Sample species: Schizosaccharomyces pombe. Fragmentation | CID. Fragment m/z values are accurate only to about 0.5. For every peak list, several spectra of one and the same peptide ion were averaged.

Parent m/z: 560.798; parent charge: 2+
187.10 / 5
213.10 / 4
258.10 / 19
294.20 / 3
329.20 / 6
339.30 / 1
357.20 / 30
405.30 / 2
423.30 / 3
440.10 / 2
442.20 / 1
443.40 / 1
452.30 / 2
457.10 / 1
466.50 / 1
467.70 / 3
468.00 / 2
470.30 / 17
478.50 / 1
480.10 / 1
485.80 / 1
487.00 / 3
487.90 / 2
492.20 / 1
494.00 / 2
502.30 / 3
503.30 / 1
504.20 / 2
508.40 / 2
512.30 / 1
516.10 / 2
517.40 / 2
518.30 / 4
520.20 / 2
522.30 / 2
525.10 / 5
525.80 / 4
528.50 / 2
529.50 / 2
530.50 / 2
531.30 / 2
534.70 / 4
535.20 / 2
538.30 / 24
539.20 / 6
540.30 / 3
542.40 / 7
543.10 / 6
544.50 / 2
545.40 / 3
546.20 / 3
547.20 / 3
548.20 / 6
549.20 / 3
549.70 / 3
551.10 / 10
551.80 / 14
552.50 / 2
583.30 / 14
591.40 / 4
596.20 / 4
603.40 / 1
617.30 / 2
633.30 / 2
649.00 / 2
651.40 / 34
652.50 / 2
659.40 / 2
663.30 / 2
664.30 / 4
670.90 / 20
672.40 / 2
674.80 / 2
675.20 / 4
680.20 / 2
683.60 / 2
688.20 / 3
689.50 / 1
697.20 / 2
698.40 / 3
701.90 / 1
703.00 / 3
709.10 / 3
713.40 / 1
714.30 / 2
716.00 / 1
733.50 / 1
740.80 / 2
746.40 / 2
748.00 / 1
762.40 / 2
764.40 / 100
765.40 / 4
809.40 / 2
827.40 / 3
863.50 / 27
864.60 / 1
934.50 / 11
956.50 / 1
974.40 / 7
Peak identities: y2 +FK (294.20), y3 +E (423.30), y4 +D (538.30), y5 +L (651.40), y6 +I (764.40), y7 +V (863.50), y8 +A (934.50), b2 +DA (187.10), b3 +A (258.10), b4 +V (357.20), b5 +I (470.30), b6 +L (583.30), b7 +D (698.40), b8 +E (827.40), b9 +F (974.40), a4 (329.20), p-H2O++ (551.80), y4 iso1 (539.20), y5 iso1 (652.50), y6 iso1 (765.40), y7 iso1 (864.60)
Hits:
- DAAVILDEFK (prob. 0.99)
Molecular formula: C51H81N11O17
Monoisotopic mass: 1119.5812 Da
Explained intensity: 62%
Bonds covered: 8 of 9
Protein: Phosphoribosylaminoimidazole carboxylase (ade6, P15567)